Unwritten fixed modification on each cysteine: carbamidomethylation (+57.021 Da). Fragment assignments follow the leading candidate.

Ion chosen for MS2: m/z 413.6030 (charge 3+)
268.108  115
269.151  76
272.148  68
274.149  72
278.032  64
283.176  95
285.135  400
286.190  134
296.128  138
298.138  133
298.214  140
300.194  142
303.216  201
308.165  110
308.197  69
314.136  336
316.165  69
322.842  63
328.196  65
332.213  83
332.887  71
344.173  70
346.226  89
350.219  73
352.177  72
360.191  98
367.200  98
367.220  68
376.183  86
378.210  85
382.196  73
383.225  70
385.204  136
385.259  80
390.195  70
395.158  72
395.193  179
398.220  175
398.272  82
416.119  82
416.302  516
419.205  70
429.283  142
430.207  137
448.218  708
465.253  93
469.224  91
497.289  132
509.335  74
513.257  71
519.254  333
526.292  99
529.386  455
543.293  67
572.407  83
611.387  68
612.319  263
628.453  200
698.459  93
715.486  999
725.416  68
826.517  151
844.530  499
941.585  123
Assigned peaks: y2 at 303.216, y3 at 416.302, y4 at 529.386, y5 at 628.453, y6 at 715.486, y7 at 844.530, y8 at 941.585, b3 at 298.214, y2-NH3 at 286.190, y6-NH3 at 698.459, y7-H2O at 826.517, int PES-H2O at 296.128, int SVL at 300.194, int PES at 314.136, int PESVL at 526.292
Candidates:
- VVVPESVLLKR [99%]
Mods: none
Calculated monoisotopic mass: 1237.7758 Da
Precursor mass error: +9.2 ppm
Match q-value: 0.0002
Protein match: Predicted protein (F2D1H7)

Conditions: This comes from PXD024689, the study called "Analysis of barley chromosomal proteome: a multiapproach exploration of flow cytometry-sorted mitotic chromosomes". Organism(s): Hordeum vulgare. The sample: strain: Morex. Protease used: trypsin. The spectra were recorded on maXis.